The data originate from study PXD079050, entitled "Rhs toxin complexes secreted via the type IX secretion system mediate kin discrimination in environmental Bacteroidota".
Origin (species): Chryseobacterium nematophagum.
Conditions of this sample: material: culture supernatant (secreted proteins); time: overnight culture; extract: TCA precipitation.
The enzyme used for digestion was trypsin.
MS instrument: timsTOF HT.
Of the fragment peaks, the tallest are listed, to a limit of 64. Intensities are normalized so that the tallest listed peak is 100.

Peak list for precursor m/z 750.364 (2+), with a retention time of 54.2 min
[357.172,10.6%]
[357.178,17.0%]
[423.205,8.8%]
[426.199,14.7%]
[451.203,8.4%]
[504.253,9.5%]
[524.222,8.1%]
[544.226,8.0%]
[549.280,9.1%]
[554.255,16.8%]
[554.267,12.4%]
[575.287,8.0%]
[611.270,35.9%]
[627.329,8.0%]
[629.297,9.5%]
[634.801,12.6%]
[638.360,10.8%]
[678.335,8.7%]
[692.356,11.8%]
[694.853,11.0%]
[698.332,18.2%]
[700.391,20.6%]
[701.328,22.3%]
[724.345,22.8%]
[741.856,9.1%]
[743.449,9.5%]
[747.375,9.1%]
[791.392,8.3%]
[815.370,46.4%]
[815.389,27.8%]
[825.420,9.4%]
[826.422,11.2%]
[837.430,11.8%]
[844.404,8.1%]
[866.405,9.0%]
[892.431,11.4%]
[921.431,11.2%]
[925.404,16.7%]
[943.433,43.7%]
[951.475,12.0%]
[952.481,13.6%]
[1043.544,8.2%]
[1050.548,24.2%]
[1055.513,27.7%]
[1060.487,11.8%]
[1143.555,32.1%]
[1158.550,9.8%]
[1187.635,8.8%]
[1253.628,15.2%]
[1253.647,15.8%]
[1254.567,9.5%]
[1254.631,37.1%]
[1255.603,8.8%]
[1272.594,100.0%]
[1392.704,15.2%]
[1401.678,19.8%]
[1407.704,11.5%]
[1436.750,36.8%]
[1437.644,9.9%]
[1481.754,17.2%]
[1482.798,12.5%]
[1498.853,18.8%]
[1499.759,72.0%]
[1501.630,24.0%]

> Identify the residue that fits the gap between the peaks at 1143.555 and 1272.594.
The difference is 129.039, which corresponds to glutamate (E), residue mass 129.043.

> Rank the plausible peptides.
NIESLQNFFEMK
Estimated confidence: confident
Other possibilities: none found

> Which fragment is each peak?
y(10) = 1272.59 | y(6) = 815.37 | y(7) = 943.43 | y(9) = 1143.56 | y(5) = 701.33 | b(3) = 357.18 | b(4)-H2O = 426.20 | y(4) = 554.27 | y(10)-H2O = 1254.57 | parent-NH3²⁺ = 741.86
Probable co-eluting peptide: VM[Oxidation]GFVNILSFDDK [z=2] - b(4) = 451.20 | y(5) = 611.27 | y(7) = 837.43 | y(8) = 951.48 | y(9) = 1050.55 | y(11) = 1254.63 | y(12) = 1401.68